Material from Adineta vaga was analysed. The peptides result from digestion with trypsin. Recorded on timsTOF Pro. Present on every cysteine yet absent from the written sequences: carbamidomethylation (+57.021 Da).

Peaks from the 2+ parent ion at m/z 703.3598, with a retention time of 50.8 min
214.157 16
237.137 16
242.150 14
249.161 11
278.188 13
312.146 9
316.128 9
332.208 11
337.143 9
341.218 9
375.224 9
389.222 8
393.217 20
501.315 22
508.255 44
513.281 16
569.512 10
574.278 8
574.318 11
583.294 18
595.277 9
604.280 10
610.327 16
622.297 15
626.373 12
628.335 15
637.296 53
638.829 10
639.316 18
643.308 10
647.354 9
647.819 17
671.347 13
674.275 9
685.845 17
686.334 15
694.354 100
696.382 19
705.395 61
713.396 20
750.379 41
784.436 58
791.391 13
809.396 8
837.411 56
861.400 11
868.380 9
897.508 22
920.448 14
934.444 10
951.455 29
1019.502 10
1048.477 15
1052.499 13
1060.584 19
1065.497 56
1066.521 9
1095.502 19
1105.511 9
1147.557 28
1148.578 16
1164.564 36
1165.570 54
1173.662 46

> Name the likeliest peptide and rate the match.
QLVNNSLEDFAR 99%

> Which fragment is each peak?
214.157 a2
242.150 b2
316.128 int NNS
341.218 b3
508.255 y4
574.278 y10-NH3(2+)
637.296 y5
694.354 precursor-H2O(2+)
750.379 y6
837.411 y7
951.455 y8
1048.477 y9-NH3
1065.497 y9
1164.564 y10

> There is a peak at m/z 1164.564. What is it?
You are looking at y10 at m/z 1164.564, which corresponds to the last 10 residues (VNNSLEDFAR), charge 1+.

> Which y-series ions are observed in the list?
y4, y5, y6, y7, y8, y9 and y10.